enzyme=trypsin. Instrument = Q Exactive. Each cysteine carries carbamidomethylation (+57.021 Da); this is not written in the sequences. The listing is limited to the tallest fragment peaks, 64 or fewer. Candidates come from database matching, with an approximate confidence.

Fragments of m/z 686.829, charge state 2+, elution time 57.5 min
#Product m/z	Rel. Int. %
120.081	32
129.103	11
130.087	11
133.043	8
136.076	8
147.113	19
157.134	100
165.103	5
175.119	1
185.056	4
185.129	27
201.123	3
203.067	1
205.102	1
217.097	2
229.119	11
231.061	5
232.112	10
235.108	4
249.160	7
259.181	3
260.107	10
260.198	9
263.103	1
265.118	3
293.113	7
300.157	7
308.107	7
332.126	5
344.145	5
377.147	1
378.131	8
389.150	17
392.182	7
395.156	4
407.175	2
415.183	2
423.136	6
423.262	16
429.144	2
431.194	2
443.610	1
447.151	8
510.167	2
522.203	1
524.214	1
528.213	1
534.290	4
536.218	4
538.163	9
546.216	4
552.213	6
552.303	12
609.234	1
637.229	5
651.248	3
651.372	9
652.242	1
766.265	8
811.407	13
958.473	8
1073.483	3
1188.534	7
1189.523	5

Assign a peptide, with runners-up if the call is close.
ALDDFCVEYIK
Assignment confidence: confident
Alternative assignments: -

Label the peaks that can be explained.
120.081 → immonium F
129.103 → y1-H2O
130.087 → y1-NH3
133.043 → immonium C(cam)
136.076 → immonium Y
147.113 → y1
157.134 → a2
185.129 → b2
201.123 → internal-LD-CO
203.067 → internal-DD-CO
229.119 → internal-LD
231.061 → internal-DD
232.112 → internal-CV-CO
235.108 → internal-DF-CO
260.107 → internal-CV
260.198 → y2
263.103 → internal-DF
265.118 → internal-EY-CO
293.113 → internal-EY
300.157 → b3
308.107 → internal-FC
344.145 → internal-LDD
378.131 → internal-DDF
389.150 → internal-CVE
392.182 → internal-VEY
407.175 → internal-FCV
415.183 → b4
423.136 → internal-DFC
423.262 → y3
522.203 → internal-DFCV
534.290 → y4-H2O
536.218 → internal-FCVE
538.163 → internal-DDFC
552.213 → internal-CVEY
552.303 → y4
651.372 → y5
811.407 → y6
958.473 → y7
1188.534 → y9

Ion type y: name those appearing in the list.
y1, y2, y3, y4, y5, y6, y7 and y9.

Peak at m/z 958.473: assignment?
Identity of m/z 958.473: y7 - the last 7 residues (FCVEYIK), charge 1+.

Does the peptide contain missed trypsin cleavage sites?
Missed sites: 0.

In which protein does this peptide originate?
Methionine aminopeptidase (map, A0AA87TFE0, Treponema medium), residues 39 to 49.